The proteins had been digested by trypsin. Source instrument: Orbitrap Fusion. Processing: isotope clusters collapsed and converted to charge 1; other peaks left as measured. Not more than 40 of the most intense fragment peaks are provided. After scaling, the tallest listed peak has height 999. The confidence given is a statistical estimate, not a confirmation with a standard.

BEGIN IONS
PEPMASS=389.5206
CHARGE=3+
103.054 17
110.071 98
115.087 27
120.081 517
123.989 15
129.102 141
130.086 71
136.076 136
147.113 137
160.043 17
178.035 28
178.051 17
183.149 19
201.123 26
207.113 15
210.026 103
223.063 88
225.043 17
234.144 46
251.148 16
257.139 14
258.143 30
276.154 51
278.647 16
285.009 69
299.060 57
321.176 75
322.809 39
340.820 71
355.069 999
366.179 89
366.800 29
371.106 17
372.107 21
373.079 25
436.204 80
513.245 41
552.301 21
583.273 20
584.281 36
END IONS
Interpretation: DLHFAFDSSK
Match confidence: 0.99
PTMs: none; Elemental formula: C53H75N13O17; Error: -0.4 ppm; Intensity explained: 41%; Bond coverage: 7 of 9; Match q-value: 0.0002; Observed mass: 1165.540 Da; Residues the ladder does not order: D1-H3
Peak identities: 110.071 is Imm-H, 120.081 is Imm-F, 129.102 is y1-H2O, 130.086 is y1-NH3, 147.113 is y1, 201.123 is a2, 234.144 is y2, 321.176 is y3, 366.179 is b3, 436.204 is y4, 513.245 is b4, 583.273 is y5, 584.281 is b5